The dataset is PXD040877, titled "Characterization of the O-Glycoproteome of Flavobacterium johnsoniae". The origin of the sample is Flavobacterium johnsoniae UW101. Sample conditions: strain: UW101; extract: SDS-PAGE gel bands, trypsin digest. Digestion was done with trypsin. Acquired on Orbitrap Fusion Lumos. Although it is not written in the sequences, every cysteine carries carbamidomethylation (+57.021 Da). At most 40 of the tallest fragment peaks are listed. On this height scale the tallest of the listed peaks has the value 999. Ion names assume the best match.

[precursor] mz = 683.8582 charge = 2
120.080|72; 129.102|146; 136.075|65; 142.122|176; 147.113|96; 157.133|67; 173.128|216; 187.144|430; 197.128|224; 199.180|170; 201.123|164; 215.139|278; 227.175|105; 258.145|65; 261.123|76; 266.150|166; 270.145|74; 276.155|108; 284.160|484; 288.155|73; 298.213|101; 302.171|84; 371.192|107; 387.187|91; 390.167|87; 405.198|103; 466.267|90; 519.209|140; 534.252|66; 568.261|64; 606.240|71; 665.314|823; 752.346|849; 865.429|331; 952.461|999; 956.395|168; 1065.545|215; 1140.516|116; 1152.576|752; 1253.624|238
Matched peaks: y8 952.46, y6 752.35, y5 665.31, y10 1152.58, b3-H2O 284.16, a2 187.14, y7 865.43, b2 215.14, y11 1253.62, b2-H2O 197.13, int(SL-CO) 173.13, y9 1065.55, int(SL) 201.12, y1-H2O 129.10, int(PYEE) 519.21, y2 276.16, y3 405.20, y1 147.11, y3-H2O 387.19, int(PYE) 390.17, b3 302.17, int(PY) 261.12, int(SLS-H2O) 270.15, int(SLS) 288.16, Y immonium 136.08, y2-H2O 258.15, y4 568.26
Top hit: ITSLSISPYEEK
Confidence: firm, 99%
Modified residues: none
Theoretical neutral mass: 1365.7028 Da
Intensity explained: 83%
From protein: Knr4/Smi1-like domain-containing protein (Fjoh_4614, A5FAZ7)
Residues: 132-143
Species: Flavobacterium johnsoniae
Neutral mass: 1365.702 Da
Order taken from the database: none
Probably mixed in: LIALGYDSGSADGK [z=2] - b2 227.18, b3 298.21, y6 534.25, y10 956.40, y12 1140.52